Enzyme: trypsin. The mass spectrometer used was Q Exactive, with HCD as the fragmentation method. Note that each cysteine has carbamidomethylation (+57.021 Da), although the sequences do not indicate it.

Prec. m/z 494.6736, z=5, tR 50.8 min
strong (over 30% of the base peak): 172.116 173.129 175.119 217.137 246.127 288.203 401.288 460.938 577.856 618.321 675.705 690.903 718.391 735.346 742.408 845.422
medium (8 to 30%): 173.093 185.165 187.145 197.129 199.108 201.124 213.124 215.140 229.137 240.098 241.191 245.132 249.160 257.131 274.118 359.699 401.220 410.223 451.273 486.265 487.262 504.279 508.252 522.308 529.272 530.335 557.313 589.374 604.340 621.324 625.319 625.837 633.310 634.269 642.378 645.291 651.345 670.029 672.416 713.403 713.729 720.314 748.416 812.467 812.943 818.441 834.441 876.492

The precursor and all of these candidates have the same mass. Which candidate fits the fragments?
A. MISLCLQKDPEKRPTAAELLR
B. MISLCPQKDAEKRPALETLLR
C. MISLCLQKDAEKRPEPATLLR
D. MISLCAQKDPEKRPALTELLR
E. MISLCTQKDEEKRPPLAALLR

A, that is, MISLCLQKDPEKRPTAAELLR. Matched b and y fragment ions: 15 for A, 7 for B, 12 for C, 8 for D and 7 for E.

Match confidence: 0.99
Fragment assignments:
173.093,internal-TA
173.129,internal-IS-CO
175.119,y1
199.108,internal-PT
201.124,internal-IS
217.137,a2
245.132,b2
288.203,y2
401.288,y3
460.938,y12³⁺
530.335,y4
577.856,y10²⁺
642.378,y11²⁺
675.705,y17³⁺
690.903,y12²⁺
713.403,y18³⁺
742.408,y19³⁺
748.416,y13²⁺
812.467,y14²⁺
876.492,y15²⁺